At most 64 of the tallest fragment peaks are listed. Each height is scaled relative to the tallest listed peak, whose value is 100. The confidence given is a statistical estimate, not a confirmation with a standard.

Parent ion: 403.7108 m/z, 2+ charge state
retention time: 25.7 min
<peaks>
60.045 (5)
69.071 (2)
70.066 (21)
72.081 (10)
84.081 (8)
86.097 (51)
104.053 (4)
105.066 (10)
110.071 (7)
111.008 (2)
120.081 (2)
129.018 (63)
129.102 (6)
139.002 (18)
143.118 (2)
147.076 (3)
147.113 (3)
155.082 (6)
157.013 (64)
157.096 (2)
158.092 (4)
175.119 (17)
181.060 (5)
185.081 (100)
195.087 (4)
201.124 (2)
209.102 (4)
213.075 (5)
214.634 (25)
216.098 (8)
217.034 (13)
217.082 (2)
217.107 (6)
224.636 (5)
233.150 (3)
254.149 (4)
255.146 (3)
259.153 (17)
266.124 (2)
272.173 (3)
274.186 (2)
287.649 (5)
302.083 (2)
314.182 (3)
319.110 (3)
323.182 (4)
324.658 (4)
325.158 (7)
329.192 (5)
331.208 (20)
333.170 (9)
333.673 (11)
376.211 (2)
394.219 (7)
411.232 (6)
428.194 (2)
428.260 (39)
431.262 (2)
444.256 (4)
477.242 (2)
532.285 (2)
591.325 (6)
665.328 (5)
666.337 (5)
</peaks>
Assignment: GGTFTAPR (0.90)
Calculated monoisotopic mass: 805.4083 Da
Bond coverage: 4 of 7
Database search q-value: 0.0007
Source protein: Protein LSM14 homolog A (Lsm14a, Q8K2F8)
Protein positions: 427-434
Precursor neutral mass: 805.407 Da
Stretches of unproven order: G1-T3, T5-A6
Peak annotations:
70.066 P immonium
120.081 F immonium
158.092 y1-NH3
175.119 y1
216.098 b3
255.146 y2-NH3
272.173 y2
287.649 y5-NH3^2
444.256 y4
591.325 y5
Likely co-fragmented peptide: KGHAVGDIPGVR (3+), giving y2 274.186, b3 323.182, y3 331.208, b4 394.219, y4 428.260

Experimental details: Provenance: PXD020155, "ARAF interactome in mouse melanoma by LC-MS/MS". Origin (species): Mus musculus. The sample: strain: NRAS-mutated mouse melanoma cells; material: cultured melanoma cells; medium: HAM F-12 with 10% fetal bovine serum; extract: anti-ARAF immunoprecipitation, on-bead tryptic digest. Protease for the digest: trypsin. Spectra were recorded on Q Exactive HF-X using HCD fragmentation.